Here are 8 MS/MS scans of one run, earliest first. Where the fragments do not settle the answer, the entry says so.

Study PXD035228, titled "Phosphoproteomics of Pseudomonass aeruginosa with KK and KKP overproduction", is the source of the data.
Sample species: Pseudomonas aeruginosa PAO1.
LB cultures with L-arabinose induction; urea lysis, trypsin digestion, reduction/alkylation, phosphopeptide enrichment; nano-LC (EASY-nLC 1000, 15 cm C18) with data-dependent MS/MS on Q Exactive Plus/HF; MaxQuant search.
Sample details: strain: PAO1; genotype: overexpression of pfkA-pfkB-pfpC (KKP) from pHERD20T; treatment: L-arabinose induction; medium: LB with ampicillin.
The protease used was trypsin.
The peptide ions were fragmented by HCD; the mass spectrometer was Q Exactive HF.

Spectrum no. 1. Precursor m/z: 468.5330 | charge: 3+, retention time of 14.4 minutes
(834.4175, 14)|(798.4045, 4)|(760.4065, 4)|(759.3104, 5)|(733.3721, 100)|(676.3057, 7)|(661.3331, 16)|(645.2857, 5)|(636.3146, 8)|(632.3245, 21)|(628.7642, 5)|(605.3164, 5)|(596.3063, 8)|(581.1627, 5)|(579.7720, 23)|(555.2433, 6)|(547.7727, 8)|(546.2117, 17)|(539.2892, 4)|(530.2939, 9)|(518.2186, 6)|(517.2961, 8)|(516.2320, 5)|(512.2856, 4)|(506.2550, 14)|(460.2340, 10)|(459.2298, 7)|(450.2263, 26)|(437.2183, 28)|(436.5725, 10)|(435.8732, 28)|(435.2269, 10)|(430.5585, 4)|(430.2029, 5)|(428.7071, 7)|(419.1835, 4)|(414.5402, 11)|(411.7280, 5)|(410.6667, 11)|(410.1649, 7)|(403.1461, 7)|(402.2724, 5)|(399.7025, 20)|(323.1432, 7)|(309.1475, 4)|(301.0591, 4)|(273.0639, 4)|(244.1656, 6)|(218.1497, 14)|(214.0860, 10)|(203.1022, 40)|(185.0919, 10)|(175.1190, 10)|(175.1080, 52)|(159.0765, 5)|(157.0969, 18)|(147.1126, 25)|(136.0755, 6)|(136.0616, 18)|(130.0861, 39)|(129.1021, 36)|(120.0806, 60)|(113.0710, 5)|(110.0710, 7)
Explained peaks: y1 +K at 147.1126, y6 at 759.3104, y9(2+) +NHV at 555.2433, y10(2+) +M(+15.99) at 628.7642, b4 at 546.2117, b5 +V at 645.2857, b5(2+) at 323.1432, y1-H2O at 129.1021, y1-NH3 at 130.0861, y5-H3PO4 at 530.2939, y6-H3PO4 at 661.3331, y7-H3PO4 at 760.4065, y9-H3PO4(2+) at 506.2550, y10-H3PO4(2+) at 579.7720, a4 at 518.2186, precursor-H3PO4(3+) at 435.8732, imm H at 110.0710, imm F at 120.0806
Putative peptide: FM(+15.99)NHVMES(+79.97)GKK (confidence 0.99)
Calculated monoisotopic mass: 1402.5775 Da
Precursor mass error: -0.2 ppm
Intensity explained: 35%
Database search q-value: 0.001

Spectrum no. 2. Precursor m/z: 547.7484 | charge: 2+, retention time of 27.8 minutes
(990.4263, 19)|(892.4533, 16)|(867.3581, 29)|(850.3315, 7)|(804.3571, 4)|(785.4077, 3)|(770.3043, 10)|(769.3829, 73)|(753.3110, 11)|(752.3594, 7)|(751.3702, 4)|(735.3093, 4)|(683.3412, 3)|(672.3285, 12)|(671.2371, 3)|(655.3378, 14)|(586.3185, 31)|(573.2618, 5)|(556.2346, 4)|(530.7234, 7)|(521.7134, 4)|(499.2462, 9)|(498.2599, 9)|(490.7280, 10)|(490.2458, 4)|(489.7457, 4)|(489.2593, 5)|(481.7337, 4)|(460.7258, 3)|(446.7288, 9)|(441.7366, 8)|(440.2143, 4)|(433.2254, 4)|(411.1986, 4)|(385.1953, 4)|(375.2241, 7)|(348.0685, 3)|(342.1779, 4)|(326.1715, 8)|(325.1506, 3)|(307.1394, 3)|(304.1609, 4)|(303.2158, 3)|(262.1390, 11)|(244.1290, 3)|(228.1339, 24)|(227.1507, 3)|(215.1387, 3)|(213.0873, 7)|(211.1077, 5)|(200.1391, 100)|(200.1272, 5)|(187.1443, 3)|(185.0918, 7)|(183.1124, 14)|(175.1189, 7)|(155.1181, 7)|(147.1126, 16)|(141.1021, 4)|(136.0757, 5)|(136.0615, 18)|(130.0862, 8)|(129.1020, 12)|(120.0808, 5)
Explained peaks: y1 +K at 147.1126, y2 +D at 262.1390, y3 +L at 375.2241, y4 +N at 489.2593, y5 +P at 586.3185, y6 +S(+79.97) at 753.3110, y7 +N at 867.3581, y8(2+) +L at 490.7280, b2 +NL at 228.1339, b3 +N at 342.1779, y1-H2O at 129.1020, y1-NH3 at 130.0862, y2-H2O at 244.1290, y6-H3PO4 at 655.3378, y6-H2O at 735.3093, y7-H3PO4 at 769.3829, y7-NH3 at 850.3315, y7-H3PO4(2+) at 385.1953, y8-H3PO4(2+) at 441.7366, b2-NH3 at 211.1077, b3-NH3 at 325.1506, b4-H3PO4 at 411.1986, a2 at 200.1391, internal PNLD at 440.2143
Putative peptide: NLNS(+79.97)PNLDK (confidence 0.99)
Calculated monoisotopic mass: 1093.4805 Da
Precursor mass error: +1.6 ppm
Intensity explained: 61%
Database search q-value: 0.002

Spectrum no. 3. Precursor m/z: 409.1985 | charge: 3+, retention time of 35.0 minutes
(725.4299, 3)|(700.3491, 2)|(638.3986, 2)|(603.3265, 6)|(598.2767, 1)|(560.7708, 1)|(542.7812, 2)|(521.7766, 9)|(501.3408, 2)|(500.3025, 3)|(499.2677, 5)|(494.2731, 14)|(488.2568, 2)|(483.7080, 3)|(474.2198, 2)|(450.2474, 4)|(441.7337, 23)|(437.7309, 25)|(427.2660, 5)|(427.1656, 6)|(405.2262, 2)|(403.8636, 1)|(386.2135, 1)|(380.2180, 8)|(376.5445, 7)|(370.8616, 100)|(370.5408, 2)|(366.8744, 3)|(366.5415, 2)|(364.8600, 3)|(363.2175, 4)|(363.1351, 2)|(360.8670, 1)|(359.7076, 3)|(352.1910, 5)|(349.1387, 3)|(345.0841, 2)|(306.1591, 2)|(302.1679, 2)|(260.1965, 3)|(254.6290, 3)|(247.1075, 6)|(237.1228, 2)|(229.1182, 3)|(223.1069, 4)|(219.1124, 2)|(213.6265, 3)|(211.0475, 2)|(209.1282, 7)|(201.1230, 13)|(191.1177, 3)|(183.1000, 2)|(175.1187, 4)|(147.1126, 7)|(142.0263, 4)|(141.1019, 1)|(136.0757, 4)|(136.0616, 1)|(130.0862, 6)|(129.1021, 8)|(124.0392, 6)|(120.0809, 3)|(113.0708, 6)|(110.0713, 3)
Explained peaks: y1 +K at 147.1126, y2 +I at 260.1965, y4 +QL at 501.3408, y5 +H at 638.3986, y6 +S at 725.4299, y6(2+) at 363.2175, y7(2+) +K at 427.2660, b5(2+) at 363.1351, b6(2+) +Q at 427.1656, b7(2+) +L at 483.7080, y1-H2O at 129.1021, y1-NH3 at 130.0862, a2 at 345.0841, precursor-H3PO4(3+) at 376.5445, imm H at 110.0713, imm Y at 136.0757
Putative peptide: (+42.01)-SY(+79.97)KSHQLIK (confidence 0.85)
Calculated monoisotopic mass: 1224.5904 Da
Precursor mass error: -13.6 ppm
Intensity explained: 17%

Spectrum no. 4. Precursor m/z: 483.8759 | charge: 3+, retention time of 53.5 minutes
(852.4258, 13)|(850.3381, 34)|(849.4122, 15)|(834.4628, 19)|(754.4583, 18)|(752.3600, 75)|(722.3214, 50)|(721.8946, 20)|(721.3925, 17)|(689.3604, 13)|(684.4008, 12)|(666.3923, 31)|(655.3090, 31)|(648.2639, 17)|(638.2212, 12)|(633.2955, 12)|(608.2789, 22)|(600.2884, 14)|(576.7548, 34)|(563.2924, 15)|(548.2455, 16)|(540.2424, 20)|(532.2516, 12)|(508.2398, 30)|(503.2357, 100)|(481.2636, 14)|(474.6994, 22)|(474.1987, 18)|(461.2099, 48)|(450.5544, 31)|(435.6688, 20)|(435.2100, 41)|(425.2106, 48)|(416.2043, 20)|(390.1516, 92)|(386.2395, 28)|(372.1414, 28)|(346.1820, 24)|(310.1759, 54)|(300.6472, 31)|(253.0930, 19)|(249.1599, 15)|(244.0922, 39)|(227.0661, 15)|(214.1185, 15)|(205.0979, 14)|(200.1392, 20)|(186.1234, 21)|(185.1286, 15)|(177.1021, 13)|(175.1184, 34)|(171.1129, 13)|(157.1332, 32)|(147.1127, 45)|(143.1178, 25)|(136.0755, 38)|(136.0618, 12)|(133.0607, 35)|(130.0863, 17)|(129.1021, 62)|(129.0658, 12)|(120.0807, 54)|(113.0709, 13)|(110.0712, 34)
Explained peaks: y1 +K at 147.1127, y2 +Y at 310.1759, y6 at 850.3381, y7(2+) +P at 474.1987, b2 +DH at 253.0930, b3 +H at 390.1516, b4 +L at 503.2357, b5 +P at 600.2884, b5(2+) at 300.6472, y1-H2O at 129.1021, y1-NH3 at 130.0863, y4-H3PO4 at 508.2398, y5-H3PO4 at 655.3090, y6-H3PO4 at 752.3600, y7-H3PO4 at 849.4122, b3-H2O at 372.1414, internal PPFT(+79.97)D at 638.2212, imm H at 110.0712, imm F at 120.0807, imm Y at 136.0755
Putative peptide: DHHLPPFT(+79.97)DYK (confidence 0.99)
Calculated monoisotopic mass: 1448.6126 Da
Precursor mass error: -4.6 ppm
Intensity explained: 45%
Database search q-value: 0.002

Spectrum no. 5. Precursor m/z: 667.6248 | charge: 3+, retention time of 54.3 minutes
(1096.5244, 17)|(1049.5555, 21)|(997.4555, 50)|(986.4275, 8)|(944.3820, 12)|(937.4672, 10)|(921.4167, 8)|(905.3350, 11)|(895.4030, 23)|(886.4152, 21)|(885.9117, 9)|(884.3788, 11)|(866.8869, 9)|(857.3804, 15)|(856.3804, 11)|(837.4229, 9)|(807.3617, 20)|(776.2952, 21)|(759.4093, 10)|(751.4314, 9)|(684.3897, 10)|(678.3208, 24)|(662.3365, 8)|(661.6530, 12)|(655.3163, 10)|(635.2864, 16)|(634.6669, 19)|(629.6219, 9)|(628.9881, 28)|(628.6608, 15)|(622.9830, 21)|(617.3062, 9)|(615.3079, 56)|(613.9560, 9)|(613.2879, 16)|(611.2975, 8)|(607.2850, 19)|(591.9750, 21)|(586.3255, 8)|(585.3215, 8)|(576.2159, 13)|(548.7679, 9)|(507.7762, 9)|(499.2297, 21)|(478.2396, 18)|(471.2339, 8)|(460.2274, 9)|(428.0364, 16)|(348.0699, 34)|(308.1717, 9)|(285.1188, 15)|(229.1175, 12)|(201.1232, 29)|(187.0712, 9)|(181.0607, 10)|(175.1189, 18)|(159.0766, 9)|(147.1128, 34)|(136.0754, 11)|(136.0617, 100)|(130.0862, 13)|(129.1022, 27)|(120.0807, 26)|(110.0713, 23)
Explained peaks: y1 +R at 175.1189, y4 +FSS(+79.97) at 576.2159, y6 +AE at 776.2952, y7 +E at 905.3350, y16(2+) at 944.3820, b9 at 997.4555, b9(2+) at 499.2297, b10 +V at 1096.5244, b10(2+) at 548.7679, b11(2+) +E at 613.2879, y4-H3PO4 at 478.2396, y5-H3PO4 at 607.2850, y6-H3PO4 at 678.3208, y7-H3PO4 at 807.3617, y15-H3PO4(2+) at 866.8869, y16-H3PO4(2+) at 895.4030, imm F at 120.0807
Putative peptide: IGDERPEAEVEAEFSS(+79.97)R (confidence 0.70); alternatively IGDERPEAEVEAEFS(+79.97)SR (confidence 0.25)

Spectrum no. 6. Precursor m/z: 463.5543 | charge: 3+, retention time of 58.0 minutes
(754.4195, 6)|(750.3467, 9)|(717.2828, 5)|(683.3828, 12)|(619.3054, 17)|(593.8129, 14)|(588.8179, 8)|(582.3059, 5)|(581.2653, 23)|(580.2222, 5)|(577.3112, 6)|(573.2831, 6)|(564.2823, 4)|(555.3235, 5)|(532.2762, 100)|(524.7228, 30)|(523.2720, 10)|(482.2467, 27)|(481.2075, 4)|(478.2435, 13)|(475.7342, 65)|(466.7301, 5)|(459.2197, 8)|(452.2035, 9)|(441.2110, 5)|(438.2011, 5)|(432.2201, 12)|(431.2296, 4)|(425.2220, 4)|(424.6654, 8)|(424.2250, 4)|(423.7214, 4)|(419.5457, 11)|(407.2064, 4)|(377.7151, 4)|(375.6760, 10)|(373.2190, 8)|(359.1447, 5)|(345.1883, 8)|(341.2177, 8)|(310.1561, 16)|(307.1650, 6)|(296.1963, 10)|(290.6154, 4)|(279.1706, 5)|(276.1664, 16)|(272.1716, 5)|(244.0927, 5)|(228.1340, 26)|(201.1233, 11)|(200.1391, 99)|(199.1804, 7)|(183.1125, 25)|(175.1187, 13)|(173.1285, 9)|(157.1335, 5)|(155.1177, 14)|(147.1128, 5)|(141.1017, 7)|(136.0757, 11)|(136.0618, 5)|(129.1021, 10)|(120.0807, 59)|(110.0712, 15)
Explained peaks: y1 +R at 175.1187, y2 +T at 276.1664, y4 +HS(+79.97) at 580.2222, y4(2+) at 290.6154, y5 +H at 717.2828, y5(2+) at 359.1447, y6(2+) +M at 424.6654, y7(2+) +L at 481.2075, y8(2+) +S at 524.7228, y9(2+) +L at 581.2653, b2 +NL at 228.1340, b3 +L at 341.2177, y3-H3PO4 at 345.1883, y4-H3PO4 at 482.2467, y5-H3PO4 at 619.3054, y5-H3PO4(2+) at 310.1561, y6-H3PO4 at 750.3467, y6-H3PO4(2+) at 375.6760, y7-H3PO4(2+) at 432.2201, y8-H3PO4(2+) at 475.7342, y9-H3PO4(2+) at 532.2762, y10-H3PO4(2+) at 588.8179, a2 at 200.1391, internal LS-CO at 173.1285, internal LS-H2O at 183.1125, internal LS at 201.1233, imm H at 110.0712
Putative peptide: NLLSLMHHS(+79.97)TR (confidence 0.95); alternatively NLLSLMHHST(+79.97)R (confidence 0.05)
Calculated monoisotopic mass: 1387.6432 Da
Precursor mass error: -1.5 ppm
Intensity explained: 65%
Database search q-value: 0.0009

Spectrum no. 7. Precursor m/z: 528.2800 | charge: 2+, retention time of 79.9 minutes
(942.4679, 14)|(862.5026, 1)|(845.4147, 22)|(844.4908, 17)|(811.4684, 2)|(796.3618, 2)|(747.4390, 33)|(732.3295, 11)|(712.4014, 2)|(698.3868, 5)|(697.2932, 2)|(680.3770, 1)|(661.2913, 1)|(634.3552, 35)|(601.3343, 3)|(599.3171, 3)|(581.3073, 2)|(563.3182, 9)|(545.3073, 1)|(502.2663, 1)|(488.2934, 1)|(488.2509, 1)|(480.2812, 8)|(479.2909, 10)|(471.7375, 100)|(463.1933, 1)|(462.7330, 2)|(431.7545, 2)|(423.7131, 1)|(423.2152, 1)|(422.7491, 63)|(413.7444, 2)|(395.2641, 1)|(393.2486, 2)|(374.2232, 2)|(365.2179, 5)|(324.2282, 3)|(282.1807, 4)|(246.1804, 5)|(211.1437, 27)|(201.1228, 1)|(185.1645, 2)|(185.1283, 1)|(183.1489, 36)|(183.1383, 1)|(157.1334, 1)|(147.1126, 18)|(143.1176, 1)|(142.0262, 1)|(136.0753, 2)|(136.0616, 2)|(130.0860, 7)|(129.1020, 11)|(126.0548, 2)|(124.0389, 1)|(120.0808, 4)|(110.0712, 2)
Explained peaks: y1 +K at 147.1126, y2 +V at 246.1804, y3 +F at 393.2486, y4 +S at 480.2812, y5 +T(+79.97) at 661.2913, y6 +A at 732.3295, y7 +L at 845.4147, y7(2+) at 423.2152, y8 +P at 942.4679, y8(2+) at 471.7375, b2 +LP at 211.1437, b3 +L at 324.2282, b4 +A at 395.2641, y1-H2O at 129.1020, y1-NH3 at 130.0860, y5-H3PO4 at 563.3182, y6-H3PO4 at 634.3552, y7-H3PO4 at 747.4390, y7-H3PO4(2+) at 374.2232, y8-H3PO4 at 844.4908, y8-H3PO4(2+) at 422.7491, y8-H2O(2+) at 462.7330, b7-H3PO4 at 712.4014, b8-H3PO4 at 811.4684, a2 at 183.1489, precursor-H3PO4(2+) at 479.2909, internal LA-CO at 157.1334, internal LA at 185.1283, internal PLA at 282.1807, internal PLAT(+79.97) at 463.1933, internal PLAT(+79.97)SF at 697.2932, imm F at 120.0808
Putative peptide: LPLAT(+79.97)SFVK (confidence 0.98)
Calculated monoisotopic mass: 1054.5464 Da
Precursor mass error: -0.9 ppm
Intensity explained: 91%
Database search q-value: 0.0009

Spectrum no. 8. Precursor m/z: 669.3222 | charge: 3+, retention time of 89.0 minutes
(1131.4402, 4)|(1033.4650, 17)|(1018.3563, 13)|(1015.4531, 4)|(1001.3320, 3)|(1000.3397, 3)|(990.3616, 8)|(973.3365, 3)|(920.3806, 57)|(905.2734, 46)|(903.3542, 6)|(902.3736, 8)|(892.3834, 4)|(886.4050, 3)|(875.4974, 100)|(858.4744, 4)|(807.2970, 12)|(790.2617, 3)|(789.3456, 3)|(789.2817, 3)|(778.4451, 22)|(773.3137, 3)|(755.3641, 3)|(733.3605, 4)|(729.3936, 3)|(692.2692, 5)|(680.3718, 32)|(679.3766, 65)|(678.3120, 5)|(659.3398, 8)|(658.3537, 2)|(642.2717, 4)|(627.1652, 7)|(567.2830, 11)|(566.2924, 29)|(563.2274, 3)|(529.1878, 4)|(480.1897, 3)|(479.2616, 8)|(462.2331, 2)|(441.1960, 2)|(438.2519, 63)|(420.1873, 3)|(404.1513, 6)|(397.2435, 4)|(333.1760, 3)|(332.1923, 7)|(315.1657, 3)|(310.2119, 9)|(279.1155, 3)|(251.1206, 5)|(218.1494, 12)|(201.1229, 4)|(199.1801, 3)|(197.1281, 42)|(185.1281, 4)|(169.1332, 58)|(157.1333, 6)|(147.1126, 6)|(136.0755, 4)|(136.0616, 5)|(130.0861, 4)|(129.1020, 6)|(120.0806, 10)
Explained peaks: y1 +K at 147.1126, y2 +A at 218.1494, y3 +N at 332.1923, y4 +F at 479.2616, y5 +S at 566.2924, y6 +I at 679.3766, y7 +V at 778.4451, y8 +P at 875.4974, y8(2+) at 438.2519, b2 +MF at 279.1155, b4 +SN at 480.1897, b7 +T(+79.97)ED at 905.2734, b8 +L at 1018.3563, b9 +L at 1131.4402, y1-H2O at 129.1020, y1-NH3 at 130.0861, y2-NH3 at 201.1229, y3-NH3 at 315.1657, y4-NH3 at 462.2331, y8-NH3 at 858.4744, y13-NH3(2+) at 755.3641, b5-H3PO4 at 563.2274, b6-H3PO4 at 692.2692, b7-H3PO4 at 807.2970, b8-H3PO4 at 920.3806, b8-H2O at 1000.3397, b8-NH3 at 1001.3320, b9-H3PO4 at 1033.4650, a2 at 251.1206, a8 at 990.3616, internal PV-CO at 169.1332, internal PV at 197.1281, internal LPV at 310.2119, internal PVIS at 397.2435, internal SFNA at 420.1873, internal PVISFN at 658.3537, imm F at 120.0806
Putative peptide: MFSNT(+79.97)EDLLPVISFNAK (confidence 0.80); alternatively MFS(+79.97)NTEDLLPVISFNAK (confidence 0.10)